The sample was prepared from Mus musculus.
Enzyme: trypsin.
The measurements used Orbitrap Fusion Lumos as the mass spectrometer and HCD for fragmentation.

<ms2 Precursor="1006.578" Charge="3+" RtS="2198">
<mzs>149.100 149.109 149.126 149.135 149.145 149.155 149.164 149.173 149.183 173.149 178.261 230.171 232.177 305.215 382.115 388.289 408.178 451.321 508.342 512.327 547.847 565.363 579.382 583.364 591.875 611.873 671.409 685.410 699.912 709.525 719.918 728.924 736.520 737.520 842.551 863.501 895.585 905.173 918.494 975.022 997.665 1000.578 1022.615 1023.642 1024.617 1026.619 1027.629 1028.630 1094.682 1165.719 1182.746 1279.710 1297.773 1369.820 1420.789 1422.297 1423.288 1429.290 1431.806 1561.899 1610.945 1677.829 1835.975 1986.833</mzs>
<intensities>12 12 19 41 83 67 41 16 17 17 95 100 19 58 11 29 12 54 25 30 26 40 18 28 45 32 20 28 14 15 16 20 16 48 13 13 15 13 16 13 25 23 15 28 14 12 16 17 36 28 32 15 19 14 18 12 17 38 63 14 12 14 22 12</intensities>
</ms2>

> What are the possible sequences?
[TMTpro]-K[TMTpro]TGQAAGFSYTDANK[TMTpro]NK[TMTpro]
Assignment confidence: high, 99%

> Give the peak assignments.
cleaved tag	305.215
y1	451.321
b1	737.520
y5++	591.875
y2	565.363
b5	1094.682
y5	1182.746
b7++	611.873
b4++	512.327
b6	1165.719
b8++	685.410
b6++	583.364
b4	1023.642
b5++	547.847
y3	997.665
precursor-H2O+++	1000.578
b12	1835.975
b9++	728.924
y6	1297.773
b12++	918.494
b9-H2O++	719.918
a1	709.525
b3	895.585
b8	1369.820
y7++	699.912
y8	1561.899

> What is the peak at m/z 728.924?
The peak at m/z 728.924 comes from b9++, that is, the first 9 residues (KTGQAAGFS), charge 2+.

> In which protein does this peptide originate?
Cytochrome c, somatic (Cycs, P62897), residues 40 to 56.

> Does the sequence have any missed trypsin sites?
2 missed: after K1 and K15.

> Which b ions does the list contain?
b1, b3, b4, b5, b6, b7, b8, b9 and b12.